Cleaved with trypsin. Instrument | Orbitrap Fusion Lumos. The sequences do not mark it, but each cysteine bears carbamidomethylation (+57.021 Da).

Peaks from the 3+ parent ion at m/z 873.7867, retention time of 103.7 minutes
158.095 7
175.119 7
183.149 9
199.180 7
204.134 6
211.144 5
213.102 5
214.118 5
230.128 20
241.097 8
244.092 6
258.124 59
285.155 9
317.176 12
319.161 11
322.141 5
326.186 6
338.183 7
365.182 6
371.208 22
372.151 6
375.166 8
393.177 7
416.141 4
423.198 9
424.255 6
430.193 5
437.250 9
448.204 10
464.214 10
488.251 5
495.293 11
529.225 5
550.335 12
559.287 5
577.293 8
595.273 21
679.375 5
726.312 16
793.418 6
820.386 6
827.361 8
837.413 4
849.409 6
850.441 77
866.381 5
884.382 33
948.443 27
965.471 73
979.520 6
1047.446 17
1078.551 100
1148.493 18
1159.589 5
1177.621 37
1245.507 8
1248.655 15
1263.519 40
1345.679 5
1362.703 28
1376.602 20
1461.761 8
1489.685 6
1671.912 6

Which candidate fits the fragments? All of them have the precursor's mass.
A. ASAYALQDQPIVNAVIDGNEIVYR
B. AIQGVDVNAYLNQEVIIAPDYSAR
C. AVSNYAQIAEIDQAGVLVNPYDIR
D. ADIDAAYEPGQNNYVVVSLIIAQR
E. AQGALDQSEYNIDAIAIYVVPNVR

Answer: A
A count of matched b and y ions gives 19 for A, 1 for B, 1 for C, 1 for D and 1 for E.

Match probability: 0.99
What each peak is: 175.119 (y1), 338.183 (y2), 437.250 (y3), 550.335 (y4), 679.375 (y5), 793.418 (y6), 850.441 (y7), 965.471 (y8), 1078.551 (y9), 1177.621 (y10), 1248.655 (y11), 1362.703 (y12), 1461.761 (y13), 1671.912 (y15), 393.177 (b4), 464.214 (b5), 577.293 (b6), 820.386 (b8), 948.443 (b9), 158.095 (y1-NH3), 1345.679 (y12-NH3), 375.166 (b4-H2O), 559.287 (b6-H2O), 365.182 (a4), 183.149 (internal PI-CO), 211.144 (internal PI), 214.118 (internal VN), 244.092 (internal QD), 285.155 (internal VNA), 322.141 (internal SAY), 372.151 (internal QDQ), 416.141 (internal DGNE), 424.255 (internal PIVN), 495.293 (internal PIVNA)